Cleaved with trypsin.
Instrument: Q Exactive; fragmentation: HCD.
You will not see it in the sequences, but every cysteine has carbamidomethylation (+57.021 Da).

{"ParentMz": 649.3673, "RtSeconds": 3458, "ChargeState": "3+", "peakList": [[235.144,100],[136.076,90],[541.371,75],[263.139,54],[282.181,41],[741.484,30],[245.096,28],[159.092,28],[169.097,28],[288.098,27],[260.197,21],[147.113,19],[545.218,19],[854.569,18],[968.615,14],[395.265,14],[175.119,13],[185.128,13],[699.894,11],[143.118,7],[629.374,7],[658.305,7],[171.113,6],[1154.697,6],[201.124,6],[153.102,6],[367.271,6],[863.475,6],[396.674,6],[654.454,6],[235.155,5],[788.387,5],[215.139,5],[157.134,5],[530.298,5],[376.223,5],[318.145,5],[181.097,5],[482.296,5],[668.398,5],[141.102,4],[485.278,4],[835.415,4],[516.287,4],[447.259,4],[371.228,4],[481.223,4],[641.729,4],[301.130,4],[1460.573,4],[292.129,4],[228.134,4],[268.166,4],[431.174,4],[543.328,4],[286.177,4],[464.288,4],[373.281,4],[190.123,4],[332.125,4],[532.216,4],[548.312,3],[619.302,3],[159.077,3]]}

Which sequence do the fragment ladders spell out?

The 3+ precursor ion, m/z 649.3673, has neutral mass 1945.080 Da.

y series (read from the C-terminus; start 19.018, water plus a proton):
y1 147.113: +128.095 = K
y2 260.197: +113.084 = L/I
y3 373.281: +113.084 = L/I
y5 541.371: +168.090 = a gap that may be A + P (this step gives no order)
y6 654.454: +113.083 = L/I
y7 741.484: +87.030 = S
y8 854.569: +113.085 = L/I
y9 968.615: +114.046 = N
y10 1154.697: +186.082 = W
Beyond the last y ion, up to the whole peptide (MH+): 791.39 = a stretch that the mass alone does not identify

The b series goes from the N-terminus, and its starting value is a proton (1.007):
b2 263.139: +262.132 = a gap that may be V + Y (this step gives no order)
b3 376.223: +113.084 = L/I
b4 447.259: +71.036 = A
b5 548.312: +101.053 = T

Joining the ladders at b 548.312 and y 1154.697: 244.09 = a gap that may be D + E, or M(+15.99) + P (this step gives no order)

So far the sequence reads <262.132>LAT<244.09>WNLSL<168.090>LLK, with masses in place of the unread parts. Leu and Ile weigh the same, so both are written L.

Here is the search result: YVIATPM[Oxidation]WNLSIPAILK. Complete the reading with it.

The gap of 262.132 is YV, calculated 262.132.
The gap of 244.09 is PM[Oxidation], calculated 244.088.
The gap of 168.090 is PA, calculated 168.090.
Total: 1945.075 Da calculated, 1945.080 Da from the precursor.

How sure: secure
Ion assignments: 136.076 (immonium Y); 141.102 (int PA-CO); 147.113 (y1); 157.134 (int IA-CO); 159.092 (immonium W); 169.097 (int PA); 185.128 (int IA); 201.124 (int LS); 228.134 (int NL); 235.144 (a2); 245.096 (int PM[Oxidation]); 260.197 (y2); 263.139 (b2); 268.166 (int IAT-H2O); 282.181 (int IPA); 286.177 (int IAT); 301.130 (int WN); 373.281 (y3); 376.223 (b3); 395.265 (int IPAI); 431.174 (int PM[Oxidation]W); 447.259 (b4); 530.298 (b5-H2O); 541.371 (y5); 545.218 (int PM[Oxidation]WN); 548.312 (b5); 654.454 (y6); 658.305 (int PM[Oxidation]WNL); 699.894 (y12 2+); 741.484 (y7); 854.569 (y8); 968.615 (y9); 1154.697 (y10)